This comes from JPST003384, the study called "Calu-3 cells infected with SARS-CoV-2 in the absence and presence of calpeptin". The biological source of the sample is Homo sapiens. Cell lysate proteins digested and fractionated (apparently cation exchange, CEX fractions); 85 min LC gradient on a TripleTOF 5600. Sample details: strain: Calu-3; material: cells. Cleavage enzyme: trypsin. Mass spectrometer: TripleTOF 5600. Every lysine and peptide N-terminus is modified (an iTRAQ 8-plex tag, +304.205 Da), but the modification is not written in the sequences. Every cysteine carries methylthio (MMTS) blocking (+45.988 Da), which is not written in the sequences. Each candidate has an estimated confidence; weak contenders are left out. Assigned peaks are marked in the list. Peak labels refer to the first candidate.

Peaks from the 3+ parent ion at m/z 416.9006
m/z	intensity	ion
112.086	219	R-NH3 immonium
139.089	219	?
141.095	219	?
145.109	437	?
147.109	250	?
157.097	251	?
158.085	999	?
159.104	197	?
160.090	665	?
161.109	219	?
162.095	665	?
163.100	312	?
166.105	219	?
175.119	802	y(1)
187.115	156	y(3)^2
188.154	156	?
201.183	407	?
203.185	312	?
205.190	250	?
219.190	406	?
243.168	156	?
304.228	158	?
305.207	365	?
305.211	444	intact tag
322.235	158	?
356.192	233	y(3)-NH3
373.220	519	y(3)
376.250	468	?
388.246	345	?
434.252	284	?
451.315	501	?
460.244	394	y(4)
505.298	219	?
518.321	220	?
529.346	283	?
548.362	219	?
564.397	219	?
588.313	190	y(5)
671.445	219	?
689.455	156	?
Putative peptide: LNEQSPTR
Confidence in the match: 95%
Alternatives: none close
Elemental formula: C45[13C]7H89N16[15N]O18; Mass error: +1.8 ppm; Share of listed intensity explained: 23%; Bond coverage: 4 of 7; Source protein: Vesicle-trafficking protein SEC22b (SEC22B, O75396); Neutral mass: 1247.680 Da; Order not shown by the fragments: L1-E3, P6-T7